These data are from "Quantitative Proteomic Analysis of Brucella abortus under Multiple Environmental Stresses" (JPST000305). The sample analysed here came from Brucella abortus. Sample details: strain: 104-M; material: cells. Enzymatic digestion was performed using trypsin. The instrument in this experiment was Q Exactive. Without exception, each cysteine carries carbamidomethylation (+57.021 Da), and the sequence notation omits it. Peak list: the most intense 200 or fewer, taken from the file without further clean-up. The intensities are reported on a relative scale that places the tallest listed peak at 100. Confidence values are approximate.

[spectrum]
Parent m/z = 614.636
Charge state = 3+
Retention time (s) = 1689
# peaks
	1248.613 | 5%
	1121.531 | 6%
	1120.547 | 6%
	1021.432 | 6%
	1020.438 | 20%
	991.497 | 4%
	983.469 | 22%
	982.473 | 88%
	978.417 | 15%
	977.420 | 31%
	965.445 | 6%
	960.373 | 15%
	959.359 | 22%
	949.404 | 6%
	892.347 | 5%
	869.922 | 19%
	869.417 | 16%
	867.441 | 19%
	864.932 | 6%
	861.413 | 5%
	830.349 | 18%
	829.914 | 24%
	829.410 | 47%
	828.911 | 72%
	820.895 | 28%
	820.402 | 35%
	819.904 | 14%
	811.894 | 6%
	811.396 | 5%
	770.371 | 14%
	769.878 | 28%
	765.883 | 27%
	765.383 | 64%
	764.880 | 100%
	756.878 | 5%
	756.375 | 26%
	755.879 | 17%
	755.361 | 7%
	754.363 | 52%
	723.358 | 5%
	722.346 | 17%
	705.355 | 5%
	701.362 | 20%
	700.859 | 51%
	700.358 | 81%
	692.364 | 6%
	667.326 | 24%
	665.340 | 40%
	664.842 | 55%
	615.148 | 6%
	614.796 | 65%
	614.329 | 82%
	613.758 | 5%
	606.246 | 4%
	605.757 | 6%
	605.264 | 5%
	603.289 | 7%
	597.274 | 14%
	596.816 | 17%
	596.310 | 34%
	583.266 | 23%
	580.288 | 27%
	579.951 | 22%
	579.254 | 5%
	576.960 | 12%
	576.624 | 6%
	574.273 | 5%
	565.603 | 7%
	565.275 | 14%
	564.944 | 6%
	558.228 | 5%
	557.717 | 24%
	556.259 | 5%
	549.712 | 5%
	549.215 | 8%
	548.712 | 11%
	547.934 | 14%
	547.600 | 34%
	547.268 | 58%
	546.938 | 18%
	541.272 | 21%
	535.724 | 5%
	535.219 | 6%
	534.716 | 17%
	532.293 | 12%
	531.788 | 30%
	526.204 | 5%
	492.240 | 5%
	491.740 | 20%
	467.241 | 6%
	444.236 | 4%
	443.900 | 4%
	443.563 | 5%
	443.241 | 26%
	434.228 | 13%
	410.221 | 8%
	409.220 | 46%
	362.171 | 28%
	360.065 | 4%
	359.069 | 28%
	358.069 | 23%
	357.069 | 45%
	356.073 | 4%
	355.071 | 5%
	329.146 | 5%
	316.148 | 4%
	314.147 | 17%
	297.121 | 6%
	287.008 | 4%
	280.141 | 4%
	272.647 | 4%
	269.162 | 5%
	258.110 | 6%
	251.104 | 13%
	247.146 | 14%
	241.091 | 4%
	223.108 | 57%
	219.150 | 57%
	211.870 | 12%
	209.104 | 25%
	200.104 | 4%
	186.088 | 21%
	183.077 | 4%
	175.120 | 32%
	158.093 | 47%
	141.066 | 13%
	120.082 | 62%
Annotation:
mz,ion
175.120,y1 +R
409.220,y3 +FS
722.346,y6 +PTD
531.788,y9++ +AIR
596.310,y10++ +E
664.842,y11++ +H
700.358,y12++ +A
764.880,y13++ +E
828.911,y14++ +Q
576.624,y15+++ +A
186.088,b2 +NA
314.147,b3 +Q
1120.547,b10
861.413,y7-NH3
755.879,y13-H2O++
756.375,y13-NH3++
819.904,y14-H2O++
820.402,y14-NH3++
297.121,b3-NH3
158.093,a2
329.146,int(AQE)
120.082,imm(F)
410.221,y3 isotope
532.293,y9++ isotope
576.960,y15+++ isotope
596.816,y10++ isotope
665.340,y11++ isotope
700.859,y12++ isotope
701.362,y12++ 2nd isotope
756.878,y13-NH3++ isotope
765.383,y13++ isotope
765.883,y13++ 2nd isotope
829.410,y14++ isotope
829.914,y14++ 2nd isotope
Assignment: NAQEAHEAIRPTDFSR
Reliability: firm
Organism: Brucella abortus; Measured neutral mass: 1840.886 Da; Order taken from the database: A8-R10, P11-D13, F14-S15
Looks chimeric with: FVDLSSHGPNR [z=2] - b2 247.146, b3 362.171, y6 667.326, y7 754.363, y8 867.441, y9 982.473